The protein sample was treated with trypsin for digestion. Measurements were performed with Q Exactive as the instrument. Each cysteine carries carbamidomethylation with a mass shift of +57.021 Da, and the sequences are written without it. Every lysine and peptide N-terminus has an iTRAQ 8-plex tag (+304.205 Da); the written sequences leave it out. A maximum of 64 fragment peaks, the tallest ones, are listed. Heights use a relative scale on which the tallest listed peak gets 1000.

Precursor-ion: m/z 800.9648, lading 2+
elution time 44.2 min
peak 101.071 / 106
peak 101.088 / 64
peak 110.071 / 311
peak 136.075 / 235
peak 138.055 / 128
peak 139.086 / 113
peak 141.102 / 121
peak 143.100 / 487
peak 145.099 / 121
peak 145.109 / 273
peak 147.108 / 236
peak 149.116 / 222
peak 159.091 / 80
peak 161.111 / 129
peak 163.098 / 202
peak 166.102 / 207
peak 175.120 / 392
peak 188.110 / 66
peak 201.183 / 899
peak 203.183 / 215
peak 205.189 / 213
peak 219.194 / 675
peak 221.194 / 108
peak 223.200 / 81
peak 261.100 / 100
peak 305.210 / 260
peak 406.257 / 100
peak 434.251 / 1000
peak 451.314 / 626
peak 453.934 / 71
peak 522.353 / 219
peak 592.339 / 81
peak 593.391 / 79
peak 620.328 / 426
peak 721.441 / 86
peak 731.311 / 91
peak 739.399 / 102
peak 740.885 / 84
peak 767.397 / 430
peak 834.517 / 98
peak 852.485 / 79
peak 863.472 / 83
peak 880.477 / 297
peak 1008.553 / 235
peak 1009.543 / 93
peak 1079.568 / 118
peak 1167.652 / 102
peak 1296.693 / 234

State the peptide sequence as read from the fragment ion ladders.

From precursor m/z 800.9648 and charge 2+, the neutral mass comes to 1599.915 Da.

For the y series, read from the C-terminus and start from water plus a proton (19.018):
y1 451.314: +432.296 = K(+304.21)
y2 522.353: +71.039 = A
y3 593.391: +71.038 = A
y4 721.441: +128.050 = Q
y5 834.517: +113.076 = L/I
y7 1167.652: +333.135 = a gap that may be F + W (this step gives no order)
From the final y ion to the full peptide (MH+): 433.27 = E with the terminal +304.21

The b ions, taken from the N-terminus, build up from a proton (1.007):
b1 434.251: +433.244 = E with the terminal +304.21
b2 620.328: +186.077 = W
b3 767.397: +147.069 = F
b4 880.477: +113.080 = L/I
b5 1008.553: +128.076 = Q
Last b -> MH+ - H2O (whole peptide): 574.36 = a gap of unknown composition

Calculated mass 1599.923 Da; matched peptide EWFLQAAK. The mass differences alone cannot distinguish L from I.

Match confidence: very high, 99%
Fragment matches: Imm-Q at 101.071, Imm-W at 159.091, cleaved tag at 305.210, a1 at 406.257, b1 at 434.251, y1 at 451.314, y2 at 522.353, a2 at 592.339, y3 at 593.391, b2 at 620.328, y4 at 721.441, a3 at 739.399, b3 at 767.397, y5 at 834.517, a4 at 852.485, b4 at 880.477, b5 at 1008.553, b6 at 1079.568, y7 at 1167.652